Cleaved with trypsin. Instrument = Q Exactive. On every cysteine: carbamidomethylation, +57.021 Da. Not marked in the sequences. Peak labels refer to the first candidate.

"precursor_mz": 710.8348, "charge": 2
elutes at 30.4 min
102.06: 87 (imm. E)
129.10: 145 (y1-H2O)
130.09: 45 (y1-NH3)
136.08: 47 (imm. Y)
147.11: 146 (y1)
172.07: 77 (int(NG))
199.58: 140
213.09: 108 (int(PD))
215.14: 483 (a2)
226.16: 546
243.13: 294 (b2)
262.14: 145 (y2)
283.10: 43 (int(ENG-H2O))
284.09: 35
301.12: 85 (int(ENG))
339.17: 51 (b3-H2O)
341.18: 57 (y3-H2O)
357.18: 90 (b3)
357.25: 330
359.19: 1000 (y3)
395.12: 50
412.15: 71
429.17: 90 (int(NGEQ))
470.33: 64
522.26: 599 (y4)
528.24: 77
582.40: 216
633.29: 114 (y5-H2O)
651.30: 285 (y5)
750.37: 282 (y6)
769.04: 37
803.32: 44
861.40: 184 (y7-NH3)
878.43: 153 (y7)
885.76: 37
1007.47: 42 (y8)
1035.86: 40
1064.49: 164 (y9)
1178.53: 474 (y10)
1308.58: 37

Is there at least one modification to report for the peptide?
No, none to report.

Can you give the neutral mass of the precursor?
1419.655 Da, which is the difference m/z − 1.00728 multiplied by 2.

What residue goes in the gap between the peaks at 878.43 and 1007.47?
The separation is 129.04, consistent with glutamate (E) at residue mass 129.04.

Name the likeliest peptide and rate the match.
- IENGEQVEYPDK - confident

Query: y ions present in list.
y1, y2, y3, y4, y5, y6, y7, y8, y9 and y10.

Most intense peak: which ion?
mz=359.19; ion=y3; description=the last 3 residues (PDK), charge 1+

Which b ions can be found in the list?
b2 and b3.

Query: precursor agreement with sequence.
Calculation gives m/z 710.8332, hence an error of +2.3 ppm.